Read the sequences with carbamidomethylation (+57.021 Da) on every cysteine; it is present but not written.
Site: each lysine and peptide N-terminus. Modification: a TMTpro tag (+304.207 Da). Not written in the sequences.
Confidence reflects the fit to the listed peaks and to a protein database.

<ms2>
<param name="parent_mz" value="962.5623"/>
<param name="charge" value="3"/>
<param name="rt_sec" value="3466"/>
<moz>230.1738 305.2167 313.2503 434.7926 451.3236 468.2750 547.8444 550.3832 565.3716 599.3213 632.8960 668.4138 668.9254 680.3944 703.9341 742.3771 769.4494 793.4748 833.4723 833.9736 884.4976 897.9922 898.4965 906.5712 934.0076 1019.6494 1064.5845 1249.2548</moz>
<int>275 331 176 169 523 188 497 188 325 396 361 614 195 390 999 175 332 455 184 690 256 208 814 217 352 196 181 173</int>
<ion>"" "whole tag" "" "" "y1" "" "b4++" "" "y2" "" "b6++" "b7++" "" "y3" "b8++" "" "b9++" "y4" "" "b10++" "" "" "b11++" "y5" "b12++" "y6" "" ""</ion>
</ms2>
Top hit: KIEDLGAAMEEALILDNK
How sure: 99%
PTMs: only the fixed ones
Bond coverage: 13 of 17
Observed mass: 2884.665 Da

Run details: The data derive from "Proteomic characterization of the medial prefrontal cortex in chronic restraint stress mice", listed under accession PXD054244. Sample: Mus musculus. Recorded for this sample: material: medial prefrontal cortex. The protease used was trypsin. Recorded on Orbitrap Fusion Lumos.